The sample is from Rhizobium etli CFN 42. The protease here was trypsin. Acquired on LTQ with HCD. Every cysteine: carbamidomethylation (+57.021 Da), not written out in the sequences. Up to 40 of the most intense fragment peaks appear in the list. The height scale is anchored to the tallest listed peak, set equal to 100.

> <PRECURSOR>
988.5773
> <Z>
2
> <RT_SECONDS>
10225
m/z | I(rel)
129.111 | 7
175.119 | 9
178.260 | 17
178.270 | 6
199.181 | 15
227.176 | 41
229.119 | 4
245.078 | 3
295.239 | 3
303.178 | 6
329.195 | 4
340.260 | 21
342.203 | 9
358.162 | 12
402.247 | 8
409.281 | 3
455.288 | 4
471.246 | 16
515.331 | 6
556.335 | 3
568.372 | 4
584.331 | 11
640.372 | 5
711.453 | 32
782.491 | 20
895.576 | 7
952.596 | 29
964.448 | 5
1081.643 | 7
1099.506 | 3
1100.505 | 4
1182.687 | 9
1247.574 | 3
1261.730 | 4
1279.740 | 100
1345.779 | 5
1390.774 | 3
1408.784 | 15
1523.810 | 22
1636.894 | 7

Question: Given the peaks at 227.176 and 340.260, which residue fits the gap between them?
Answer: Observed 113.084, residue mass 113.084, matched to leucine or isoleucine (L/I).

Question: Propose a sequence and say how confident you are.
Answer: LLILDEPTEGLAPVIVQR
ID confidence: 0.99

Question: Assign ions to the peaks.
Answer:
175.119  y1
303.178  y2
402.247  y3
515.331  y4
711.453  y6
782.491  y7
895.576  y8
952.596  y9
1081.643  y10
1182.687  y11
1279.740  y12
640.372  y12++
1408.784  y13
1523.810  y14
1636.894  y15
227.176  b2
340.260  b3
568.372  b5
1261.730  y12-H2O
1390.774  y13-H2O
199.181  a2
229.119  internal LD
245.078  internal DE
342.203  internal ILD
358.162  internal LDE
409.281  internal PVIV
455.288  internal LILD
471.246  internal ILDE

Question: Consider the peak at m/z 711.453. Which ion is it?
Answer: At m/z 711.453: y6, corresponding to the last 6 residues (PVIVQR), charge 1+.

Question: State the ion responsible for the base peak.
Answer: m/z: 1279.740 | Ion: y12 | Description: the last 12 residues (PTEGLAPVIVQR), charge 1+